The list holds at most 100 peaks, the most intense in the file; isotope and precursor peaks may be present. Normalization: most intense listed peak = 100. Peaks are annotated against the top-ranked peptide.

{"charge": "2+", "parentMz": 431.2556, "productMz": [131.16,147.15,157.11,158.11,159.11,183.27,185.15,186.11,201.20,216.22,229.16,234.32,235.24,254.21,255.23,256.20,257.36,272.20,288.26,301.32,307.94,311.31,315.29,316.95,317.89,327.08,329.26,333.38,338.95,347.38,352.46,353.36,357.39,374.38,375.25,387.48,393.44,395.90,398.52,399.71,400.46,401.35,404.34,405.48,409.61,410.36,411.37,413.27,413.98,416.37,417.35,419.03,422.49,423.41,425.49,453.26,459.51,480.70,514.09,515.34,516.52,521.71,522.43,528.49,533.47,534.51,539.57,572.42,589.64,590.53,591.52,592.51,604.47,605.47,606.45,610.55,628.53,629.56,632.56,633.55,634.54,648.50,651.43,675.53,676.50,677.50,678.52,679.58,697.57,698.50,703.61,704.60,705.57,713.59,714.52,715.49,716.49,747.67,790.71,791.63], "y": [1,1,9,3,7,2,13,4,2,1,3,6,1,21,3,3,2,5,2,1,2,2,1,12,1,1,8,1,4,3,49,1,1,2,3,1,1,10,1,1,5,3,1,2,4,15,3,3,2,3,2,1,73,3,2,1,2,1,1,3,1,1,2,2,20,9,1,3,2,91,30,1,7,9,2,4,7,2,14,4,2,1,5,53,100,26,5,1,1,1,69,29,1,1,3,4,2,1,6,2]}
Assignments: 234.32 y2 | 347.38 y3 | 533.47 y5 | 590.53 y6 | 703.61 y7 | 352.46 y7++ | 790.71 y8 | 395.90 y8++ | 329.26 b4 | 515.34 b6 | 628.53 b7 | 715.49 b8 | 416.37 y4-H2O | 572.42 y6-H2O | 254.21 b3-H2O | 410.36 b5-H2O | 610.55 b7-H2O | 422.49 precursor-H2O++ | 411.37 b5-H2O isotope | 534.51 y5 isotope | 591.52 y6 isotope | 629.56 b7 isotope | 704.60 y7 isotope | 716.49 b8 isotope | 791.63 y8 isotope
Leading candidate: ASLGVSLSK (prob. 0.99)
Matched intensity: 55% | Stretches of unproven order: V5-S6

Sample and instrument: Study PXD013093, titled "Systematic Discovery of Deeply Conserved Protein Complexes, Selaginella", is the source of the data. Sample: Selaginella moellendorffii. Sample conditions: run type: fraction series; material: green tissue; extract: native protein extract, size exclusion chromatography; fraction: SEC fraction 26. Enzyme: trypsin. Run on Orbitrap Fusion Lumos. Fragments were measured at unit resolution, so match them within 0.5 m/z.